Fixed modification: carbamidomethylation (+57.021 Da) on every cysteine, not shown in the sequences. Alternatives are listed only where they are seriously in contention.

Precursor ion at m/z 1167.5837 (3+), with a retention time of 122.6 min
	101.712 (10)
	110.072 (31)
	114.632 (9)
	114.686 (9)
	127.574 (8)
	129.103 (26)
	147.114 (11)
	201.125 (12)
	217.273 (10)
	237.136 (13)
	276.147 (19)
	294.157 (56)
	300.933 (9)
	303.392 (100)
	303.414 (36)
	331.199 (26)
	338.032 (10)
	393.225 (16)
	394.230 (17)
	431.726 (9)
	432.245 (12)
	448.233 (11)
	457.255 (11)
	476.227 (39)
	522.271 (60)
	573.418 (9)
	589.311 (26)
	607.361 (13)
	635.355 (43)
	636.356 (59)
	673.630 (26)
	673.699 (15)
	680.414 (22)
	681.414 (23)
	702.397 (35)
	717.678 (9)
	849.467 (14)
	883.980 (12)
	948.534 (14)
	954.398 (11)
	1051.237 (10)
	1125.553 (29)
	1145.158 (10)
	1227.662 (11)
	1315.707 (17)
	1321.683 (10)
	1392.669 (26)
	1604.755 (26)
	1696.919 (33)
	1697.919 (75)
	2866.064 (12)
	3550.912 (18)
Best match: (pyro)-QVAGHLIFVNSTAGVAGYKPDPADESLNAYTPSK
ID confidence: 90%
Could also be: nothing close
Modified residues: cyclisation to pyroglutamate on the N-terminus; Elemental formula: C157H238N40O51; Bond coverage: 11 of 33; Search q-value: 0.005; Residues the ladder does not order: Q1-H5, N10-A13, G14-K19, P20-D21, P22-Y30, P32-S33
Fragment assignments: 110.072 (immonium H), 129.103 (y1-H2O+), 147.114 (y1+), 331.199 (y3+), 432.245 (y4+), 448.233 (a5+), 476.227 (b5+), 589.311 (b6+), 702.397 (b7+), 849.467 (b8+), 948.534 (b9+), 1321.683 (b13+), 1392.669 (y13+), 1604.755 (y15+)

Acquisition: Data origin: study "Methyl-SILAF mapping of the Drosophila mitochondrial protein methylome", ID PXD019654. The sample was prepared from Drosophila melanogaster. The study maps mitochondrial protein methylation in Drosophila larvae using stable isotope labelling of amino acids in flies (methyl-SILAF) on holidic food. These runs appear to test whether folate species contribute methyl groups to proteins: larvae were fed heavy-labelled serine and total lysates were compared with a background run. The protease here was trypsin. Fragmentation technique: HCD.